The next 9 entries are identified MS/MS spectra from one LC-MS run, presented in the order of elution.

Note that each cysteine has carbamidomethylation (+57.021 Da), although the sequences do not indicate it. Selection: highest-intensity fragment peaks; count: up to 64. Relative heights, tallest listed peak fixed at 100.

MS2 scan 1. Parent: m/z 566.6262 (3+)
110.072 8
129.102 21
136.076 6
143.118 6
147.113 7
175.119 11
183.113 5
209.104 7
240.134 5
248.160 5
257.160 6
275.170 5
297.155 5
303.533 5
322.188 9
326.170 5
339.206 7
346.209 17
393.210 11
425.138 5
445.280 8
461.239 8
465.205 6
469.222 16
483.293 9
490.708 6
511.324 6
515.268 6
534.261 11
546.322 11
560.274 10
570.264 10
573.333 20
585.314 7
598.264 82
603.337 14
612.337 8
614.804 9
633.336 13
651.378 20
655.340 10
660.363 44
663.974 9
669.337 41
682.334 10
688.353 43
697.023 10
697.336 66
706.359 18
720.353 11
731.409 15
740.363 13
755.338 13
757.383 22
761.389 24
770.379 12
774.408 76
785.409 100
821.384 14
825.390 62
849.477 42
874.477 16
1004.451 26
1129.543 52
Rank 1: AHLM(+15.99)EVQVNGGTVAQK (prob. 99%)
Explained intensity: 47%
Peak annotations:
110.072 8 immonium H
129.102 21 y1-H2O
136.076 6 ?
143.118 6 ?
147.113 7 y1
175.119 11 ?
183.113 5 ?
209.104 7 b2
240.134 5 ?
248.160 5 ?
257.160 6 y2-H2O
275.170 5 y2
297.155 5 ?
303.533 5 ?
322.188 9 b3
326.170 5 ?
339.206 7 ?
346.209 17 y3
393.210 11 ?
425.138 5 ?
445.280 8 y4
461.239 8 ?
465.205 6 ?
469.222 16 b4
483.293 9 ?
490.708 6 ?
511.324 6 ?
515.268 6 ?
534.261 11 ?
546.322 11 y5
560.274 10 ?
570.264 10 ?
573.333 20 ?
585.314 7 ?
598.264 82 b5
603.337 14 y6
612.337 8 ?
614.804 9 ?
633.336 13 b6-CH4SO
651.378 20 ?
655.340 10 ?
660.363 44 y7
663.974 9 ?
669.337 41 a6
682.334 10 ?
688.353 43 ?
697.023 10 ?
697.336 66 b6
706.359 18 ?
720.353 11 ?
731.409 15 ?
740.363 13 ?
755.338 13 ?
757.383 22 y8-NH3
761.389 24 b7-CH4SO
770.379 12 ?
774.408 76 y8
785.409 100 ?
821.384 14 ?
825.390 62 b7
849.477 42 ?
874.477 16 ?
1004.451 26 ?
1129.543 52 ?

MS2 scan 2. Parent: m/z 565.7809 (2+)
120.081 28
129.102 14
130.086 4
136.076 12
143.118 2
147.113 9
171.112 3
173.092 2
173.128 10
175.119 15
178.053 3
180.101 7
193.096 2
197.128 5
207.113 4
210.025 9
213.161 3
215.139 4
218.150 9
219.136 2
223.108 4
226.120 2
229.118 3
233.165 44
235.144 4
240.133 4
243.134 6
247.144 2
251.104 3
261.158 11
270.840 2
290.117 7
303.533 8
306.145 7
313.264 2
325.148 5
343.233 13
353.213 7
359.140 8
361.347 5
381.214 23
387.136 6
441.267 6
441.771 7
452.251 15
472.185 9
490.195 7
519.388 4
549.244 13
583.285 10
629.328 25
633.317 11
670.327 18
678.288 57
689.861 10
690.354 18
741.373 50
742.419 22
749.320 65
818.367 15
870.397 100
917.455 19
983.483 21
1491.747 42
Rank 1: FLEASMAYAK (prob. 99%)
Explained intensity: 45%
Peak annotations:
120.081 28 immonium F
129.102 14 y1-H2O
130.086 4 y1-NH3
136.076 12 immonium Y
143.118 2 ?
147.113 9 y1
171.112 3 ?
173.092 2 ?
173.128 10 ?
175.119 15 ?
178.053 3 ?
180.101 7 ?
193.096 2 ?
197.128 5 ?
207.113 4 ?
210.025 9 ?
213.161 3 ?
215.139 4 int LE-CO
218.150 9 y2
219.136 2 ?
223.108 4 ?
226.120 2 ?
229.118 3 ?
233.165 44 a2
235.144 4 ?
240.133 4 ?
243.134 6 int LE
247.144 2 ?
251.104 3 ?
261.158 11 b2
270.840 2 ?
290.117 7 int ASM
303.533 8 ?
306.145 7 int AYA
313.264 2 ?
325.148 5 ?
343.233 13 ?
353.213 7 ?
359.140 8 ?
361.347 5 ?
381.214 23 y3
387.136 6 ?
441.267 6 ?
441.771 7 ?
452.251 15 y4
472.185 9 ?
490.195 7 ?
519.388 4 ?
549.244 13 ?
583.285 10 y5
629.328 25 ?
633.317 11 ?
670.327 18 y6
678.288 57 ?
689.861 10 ?
690.354 18 ?
741.373 50 y7
742.419 22 ?
749.320 65 ?
818.367 15 ?
870.397 100 y8
917.455 19 ?
983.483 21 y9
1491.747 42 ?

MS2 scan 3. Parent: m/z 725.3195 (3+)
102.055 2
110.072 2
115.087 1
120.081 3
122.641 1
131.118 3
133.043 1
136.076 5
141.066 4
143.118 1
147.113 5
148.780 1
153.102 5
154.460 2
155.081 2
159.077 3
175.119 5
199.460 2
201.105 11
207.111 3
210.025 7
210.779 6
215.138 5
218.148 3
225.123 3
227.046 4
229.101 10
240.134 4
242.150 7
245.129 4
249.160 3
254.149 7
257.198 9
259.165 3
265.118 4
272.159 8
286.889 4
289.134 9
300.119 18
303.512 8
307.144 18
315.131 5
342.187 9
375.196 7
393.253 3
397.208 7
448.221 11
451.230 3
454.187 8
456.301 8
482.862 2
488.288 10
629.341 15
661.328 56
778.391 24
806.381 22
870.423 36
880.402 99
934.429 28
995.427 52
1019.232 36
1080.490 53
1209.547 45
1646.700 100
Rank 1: ADPMLYEACKEDTETLCK (prob. 90%)
Explained intensity: 36%
Peak annotations:
102.055 2 immonium E
110.072 2 ?
115.087 1 ?
120.081 3 ?
122.641 1 ?
131.118 3 ?
133.043 1 immonium C(cam)
136.076 5 immonium Y
141.066 4 ?
143.118 1 ?
147.113 5 y1
148.780 1 ?
153.102 5 ?
154.460 2 ?
155.081 2 ?
159.077 3 a2
175.119 5 ?
199.460 2 ?
201.105 11 ?
207.111 3 ?
210.025 7 ?
210.779 6 ?
215.138 5 ?
218.148 3 ?
225.123 3 ?
227.046 4 ?
229.101 10 ?
240.134 4 ?
242.150 7 ?
245.129 4 ?
249.160 3 ?
254.149 7 ?
257.198 9 ?
259.165 3 ?
265.118 4 ?
272.159 8 ?
286.889 4 ?
289.134 9 y2-H2O
300.119 18 ?
303.512 8 ?
307.144 18 y2
315.131 5 ?
342.187 9 int PML
375.196 7 ?
393.253 3 ?
397.208 7 ?
448.221 11 ?
451.230 3 ?
454.187 8 ?
456.301 8 ?
482.862 2 ?
488.288 10 ?
629.341 15 ?
661.328 56 ?
778.391 24 ?
806.381 22 ?
870.423 36 ?
880.402 99 y14²⁺
934.429 28 ?
995.427 52 y8
1019.232 36 ?
1080.490 53 ?
1209.547 45 ?
1646.700 100 y13

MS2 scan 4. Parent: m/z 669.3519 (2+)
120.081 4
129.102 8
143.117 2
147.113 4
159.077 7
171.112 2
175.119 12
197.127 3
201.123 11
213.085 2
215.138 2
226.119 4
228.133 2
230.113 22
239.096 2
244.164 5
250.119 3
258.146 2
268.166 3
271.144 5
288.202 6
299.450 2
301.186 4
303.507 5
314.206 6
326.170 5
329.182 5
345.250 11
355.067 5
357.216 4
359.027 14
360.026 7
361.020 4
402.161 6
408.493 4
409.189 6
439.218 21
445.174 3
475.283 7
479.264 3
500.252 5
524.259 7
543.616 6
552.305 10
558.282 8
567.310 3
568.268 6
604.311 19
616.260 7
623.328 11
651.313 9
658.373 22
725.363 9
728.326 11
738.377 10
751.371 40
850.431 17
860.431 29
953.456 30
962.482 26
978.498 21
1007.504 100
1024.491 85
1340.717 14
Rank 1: SLIATNDALYEK (prob. 99%)
Explained intensity: 26%
Peak annotations:
120.081 4 ?
129.102 8 y1-H2O
143.117 2 ?
147.113 4 y1
159.077 7 ?
171.112 2 ?
175.119 12 ?
197.127 3 ?
201.123 11 b2
213.085 2 ?
215.138 2 ?
226.119 4 ?
228.133 2 ?
230.113 22 ?
239.096 2 ?
244.164 5 ?
250.119 3 ?
258.146 2 y2-H2O
268.166 3 ?
271.144 5 ?
288.202 6 ?
299.450 2 ?
301.186 4 ?
303.507 5 ?
314.206 6 b3
326.170 5 ?
329.182 5 ?
345.250 11 ?
355.067 5 ?
357.216 4 ?
359.027 14 ?
360.026 7 ?
361.020 4 ?
402.161 6 int ATND
408.493 4 ?
409.189 6 ?
439.218 21 y3
445.174 3 ?
475.283 7 ?
479.264 3 ?
500.252 5 ?
524.259 7 ?
543.616 6 ?
552.305 10 y4
558.282 8 ?
567.310 3 ?
568.268 6 ?
604.311 19 ?
616.260 7 ?
623.328 11 ?
651.313 9 ?
658.373 22 ?
725.363 9 ?
728.326 11 ?
738.377 10 y6
751.371 40 ?
850.431 17 ?
860.431 29 ?
953.456 30 y8
962.482 26 ?
978.498 21 ?
1007.504 100 ?
1024.491 85 y9
1340.717 14 ?
Likely co-fragmented peptide: SAAVFSDSPVEVK (2+), giving 159.077 b2; 230.113 b3; 329.182 b4; 658.373 y6; 860.431 y8; 1007.504 y9

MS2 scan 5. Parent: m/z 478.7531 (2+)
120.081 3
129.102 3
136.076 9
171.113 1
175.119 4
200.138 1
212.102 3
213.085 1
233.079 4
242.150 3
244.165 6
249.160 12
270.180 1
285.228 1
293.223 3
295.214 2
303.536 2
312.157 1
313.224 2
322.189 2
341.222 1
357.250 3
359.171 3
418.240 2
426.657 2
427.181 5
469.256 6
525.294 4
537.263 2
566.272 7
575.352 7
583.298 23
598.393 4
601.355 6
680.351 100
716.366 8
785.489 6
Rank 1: YLPNFFR (prob. 99%)
Explained intensity: 68%
Peak annotations:
120.081 3 immonium F
129.102 3 ?
136.076 9 immonium Y
171.113 1 ?
175.119 4 y1
200.138 1 ?
212.102 3 int PN
213.085 1 ?
233.079 4 ?
242.150 3 ?
244.165 6 ?
249.160 12 a2
270.180 1 ?
285.228 1 ?
293.223 3 ?
295.214 2 ?
303.536 2 ?
312.157 1 ?
313.224 2 ?
322.189 2 y2
341.222 1 ?
357.250 3 ?
359.171 3 int PNF
418.240 2 ?
426.657 2 ?
427.181 5 ?
469.256 6 y3
525.294 4 ?
537.263 2 ?
566.272 7 y4-NH3
575.352 7 ?
583.298 23 y4
598.393 4 ?
601.355 6 ?
680.351 100 y5
716.366 8 ?
785.489 6 ?

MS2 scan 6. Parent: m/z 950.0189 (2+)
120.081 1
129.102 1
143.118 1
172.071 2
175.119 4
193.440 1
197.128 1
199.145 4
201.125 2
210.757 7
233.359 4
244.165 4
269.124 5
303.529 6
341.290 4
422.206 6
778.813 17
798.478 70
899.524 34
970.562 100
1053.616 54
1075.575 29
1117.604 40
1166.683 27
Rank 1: VVVGQDALM(+15.99)ATPAASALIR (prob. 90%)
Explained intensity: 66%
Peak annotations:
120.081 1 ?
129.102 1 ?
143.118 1 ?
172.071 2 ?
175.119 4 y1
193.440 1 ?
197.128 1 ?
199.145 4 b2
201.125 2 ?
210.757 7 ?
233.359 4 ?
244.165 4 ?
269.124 5 ?
303.529 6 ?
341.290 4 ?
422.206 6 ?
778.813 17 ?
798.478 70 y8
899.524 34 y9
970.562 100 y10
1053.616 54 ?
1075.575 29 ?
1117.604 40 y11
1166.683 27 y12-CH4SO

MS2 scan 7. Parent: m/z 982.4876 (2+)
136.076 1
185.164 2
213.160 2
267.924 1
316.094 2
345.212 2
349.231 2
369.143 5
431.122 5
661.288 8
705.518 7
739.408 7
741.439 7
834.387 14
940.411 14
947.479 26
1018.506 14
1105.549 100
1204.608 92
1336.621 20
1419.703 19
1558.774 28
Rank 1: VLEGM(+15.99)DVVSALENTTVDR (prob. 90%)
Explained intensity: 75%
Peak annotations:
136.076 1 ?
185.164 2 a2
213.160 2 b2
267.924 1 ?
316.094 2 ?
345.212 2 ?
349.231 2 ?
369.143 5 ?
431.122 5 ?
661.288 8 b6
705.518 7 ?
739.408 7 ?
741.439 7 ?
834.387 14 y7
940.411 14 ?
947.479 26 y8
1018.506 14 y9
1105.549 100 y10
1204.608 92 y11
1336.621 20 ?
1419.703 19 ?
1558.774 28 y15-CH4SO

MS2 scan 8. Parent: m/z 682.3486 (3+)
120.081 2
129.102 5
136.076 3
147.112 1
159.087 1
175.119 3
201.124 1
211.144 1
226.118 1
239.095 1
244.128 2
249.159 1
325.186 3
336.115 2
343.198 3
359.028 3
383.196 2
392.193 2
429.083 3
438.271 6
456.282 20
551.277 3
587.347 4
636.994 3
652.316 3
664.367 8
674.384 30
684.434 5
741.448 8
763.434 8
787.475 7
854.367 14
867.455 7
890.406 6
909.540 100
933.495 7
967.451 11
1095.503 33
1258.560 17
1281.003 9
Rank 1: (-17.03)-QAEQERELQYISTTLPR (prob. 99%)
Explained intensity: 39%
Peak annotations:
120.081 2 ?
129.102 5 ?
136.076 3 immonium Y
147.112 1 ?
159.087 1 ?
175.119 3 y1
201.124 1 ?
211.144 1 ?
226.118 1 ?
239.095 1 ?
244.128 2 ?
249.159 1 ?
325.186 3 ?
336.115 2 ?
343.198 3 ?
359.028 3 ?
383.196 2 ?
392.193 2 ?
429.083 3 ?
438.271 6 ?
456.282 20 ?
551.277 3 ?
587.347 4 y5
636.994 3 ?
652.316 3 ?
664.367 8 ?
674.384 30 y6
684.434 5 ?
741.448 8 ?
763.434 8 ?
787.475 7 y7
854.367 14 b7
867.455 7 y14²⁺
890.406 6 ?
909.540 100 ?
933.495 7 y8-NH3
967.451 11 b8
1095.503 33 b9
1258.560 17 b10
1281.003 9 ?

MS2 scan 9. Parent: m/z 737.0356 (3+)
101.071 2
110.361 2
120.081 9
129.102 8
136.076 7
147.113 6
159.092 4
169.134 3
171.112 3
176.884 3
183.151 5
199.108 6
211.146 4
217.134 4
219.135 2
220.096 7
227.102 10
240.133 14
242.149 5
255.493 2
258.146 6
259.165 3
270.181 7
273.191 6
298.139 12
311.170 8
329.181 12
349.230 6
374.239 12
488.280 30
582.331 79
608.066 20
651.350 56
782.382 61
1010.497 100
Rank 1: GVTALAPEAQNFDLMYNQVK (prob. 90%)
Explained intensity: 69%
Peak annotations:
101.071 2 immonium Q
110.361 2 ?
120.081 9 immonium F
129.102 8 a2
136.076 7 immonium Y
147.113 6 y1
159.092 4 ?
169.134 3 ?
171.112 3 ?
176.884 3 ?
183.151 5 ?
199.108 6 int PE-CO
211.146 4 ?
217.134 4 ?
219.135 2 ?
220.096 7 ?
227.102 10 int PE
240.133 14 b3-H2O
242.149 5 ?
255.493 2 ?
258.146 6 b3
259.165 3 ?
270.181 7 ?
273.191 6 ?
298.139 12 int APE
311.170 8 b4-H2O
329.181 12 b4
349.230 6 ?
374.239 12 y3
488.280 30 y4
582.331 79 ?
608.066 20 ?
651.350 56 y5
782.382 61 y6
1010.497 100 y8

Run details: The material is from Chlamydomonas reinhardtii. The study examines how UV-B exposure changes the proteome of the green alga Chlamydomonas reinhardtii, with attention to photoprotection and light-harvesting complex proteins. Cells were exposed to UV-B or kept under a UV-B-blocking filter, both under dim white light, for 16 h, in three biological replicates each. Digestion protease: trypsin. MS instrument: Q Exactive HF.